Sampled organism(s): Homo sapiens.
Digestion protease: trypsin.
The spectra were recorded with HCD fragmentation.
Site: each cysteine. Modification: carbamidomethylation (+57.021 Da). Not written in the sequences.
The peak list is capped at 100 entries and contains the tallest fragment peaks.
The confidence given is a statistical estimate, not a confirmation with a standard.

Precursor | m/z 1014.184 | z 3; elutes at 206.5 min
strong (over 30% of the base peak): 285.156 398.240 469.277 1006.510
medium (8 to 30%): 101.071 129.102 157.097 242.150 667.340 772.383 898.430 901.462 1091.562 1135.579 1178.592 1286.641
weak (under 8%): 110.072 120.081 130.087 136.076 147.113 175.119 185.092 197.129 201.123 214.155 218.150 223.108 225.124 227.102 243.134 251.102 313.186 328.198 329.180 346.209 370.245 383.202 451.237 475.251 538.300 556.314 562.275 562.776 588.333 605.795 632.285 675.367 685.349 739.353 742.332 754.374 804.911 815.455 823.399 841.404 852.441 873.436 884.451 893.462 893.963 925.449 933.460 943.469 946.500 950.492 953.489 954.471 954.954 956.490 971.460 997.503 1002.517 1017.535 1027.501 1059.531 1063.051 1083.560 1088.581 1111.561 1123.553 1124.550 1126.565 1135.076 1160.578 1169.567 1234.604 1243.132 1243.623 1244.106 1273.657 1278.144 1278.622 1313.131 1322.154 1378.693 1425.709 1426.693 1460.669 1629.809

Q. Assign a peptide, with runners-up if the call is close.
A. [+43.0058]-IQIASESSGIPERPCVLTGTPESIEQAK [high, 99%]

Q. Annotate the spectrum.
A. 147.113: y1; 218.150: y2; 346.209: y3; 475.251: y4; 588.333: y5; 675.367: y6; 901.462: y8; 451.237: y8^2+; 1002.517: y9; 1059.531: y10; 1160.578: y11; 1273.657: y12; 1629.809: y15; 893.462: y16^2+; 1006.510: y18^2+; 1063.051: y19^2+; 1091.562: y20^2+; 1135.076: y21^2+; 1178.592: y22^2+; 1286.641: y24^2+; 1322.154: y25^2+; 1378.693: y26^2+; 157.097: b1; 285.156: b2; 398.240: b3; 469.277: b4; 556.314: b5; 685.349: b6; 772.383: b7; 1126.565: b11; 130.087: y1-NH3; 201.123: y2-NH3; 328.198: y3-H2O; 329.180: y3-NH3; 997.503: y18-H2O^2+; 1234.604: y23-NH3^2+; 538.300: b5-H2O; 667.340: b6-H2O; 754.374: b7-H2O; 841.404: b8-H2O; 898.430: b9-H2O; 129.102: a1; 370.245: a3; 214.155: QI-CO internal; 225.124: IE-H2O internal; 227.102: PE internal; 242.150: QI internal; 243.134: IE internal; 313.186: QIA internal; 383.202: PER internal; 739.353: PERPCV internal; 101.071: imm Q; 893.963: y16^2+ isotope; 1135.579: y21^2+ isotope

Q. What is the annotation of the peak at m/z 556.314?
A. m/z 556.314 is b5: the first 5 residues (IQIAS), charge 1+.